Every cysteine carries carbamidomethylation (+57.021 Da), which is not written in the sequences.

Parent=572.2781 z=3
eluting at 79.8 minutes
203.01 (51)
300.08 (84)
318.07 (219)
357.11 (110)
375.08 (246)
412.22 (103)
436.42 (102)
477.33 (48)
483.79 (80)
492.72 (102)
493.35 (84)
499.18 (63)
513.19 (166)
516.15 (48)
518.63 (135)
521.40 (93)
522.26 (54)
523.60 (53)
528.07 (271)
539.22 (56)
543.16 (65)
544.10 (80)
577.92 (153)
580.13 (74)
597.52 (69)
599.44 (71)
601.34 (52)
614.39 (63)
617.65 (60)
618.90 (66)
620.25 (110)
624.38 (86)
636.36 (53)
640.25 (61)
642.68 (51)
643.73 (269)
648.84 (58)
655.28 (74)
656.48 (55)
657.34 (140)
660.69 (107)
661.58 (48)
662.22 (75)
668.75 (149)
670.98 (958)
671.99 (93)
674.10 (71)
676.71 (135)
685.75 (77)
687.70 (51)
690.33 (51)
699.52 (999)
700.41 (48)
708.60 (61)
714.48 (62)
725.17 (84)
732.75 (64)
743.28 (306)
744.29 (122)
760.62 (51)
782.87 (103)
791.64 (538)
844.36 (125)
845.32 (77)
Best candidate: DHAQQYKLGIWGPSD
Match probability: 0.99
PTMs: none
Formula: C77H111N21O24
Calculated mass: 1713.8111 Da
Intensity explained: 57%
Organism: Schizosaccharomyces pombe
Measured neutral mass: 1713.812 Da
Residues whose order the peaks leave open: D1-Q5, P13-S14
What each peak is: [(699.52, "b12++"), (670.98, "b11++"), (791.64, "b14++"), (743.28, "b6"), (528.07, "b14+++ or y14-H2O+++"), (375.08, "y4"), (318.07, "y3"), (577.92, "b10++"), (844.36, "y8"), (744.29, "b6 M+1"), (492.72, "b8++"), (436.42, "b7++"), (521.40, "b9++"), (725.17, "b6-H2O"), (300.08, "y3-H2O"), (483.79, "b8-H2O++"), (845.32, "y8 M+1"), (580.13, "b5"), (543.16, "y5-H2O"), (203.01, "y2-H2O")]

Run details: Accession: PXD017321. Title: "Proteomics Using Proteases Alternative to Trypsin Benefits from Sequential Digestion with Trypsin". The analysed material came from Schizosaccharomyces pombe OY26. Sample details: strain: oy26; material: whole cell lysate; extract: in-gel digest with AspN. The digesting enzyme was Asp-N. Fragment spectra were generated by CID and measured on LTQ Orbitrap Elite. Fragment masses are of low resolution, good to about 0.5 m/z.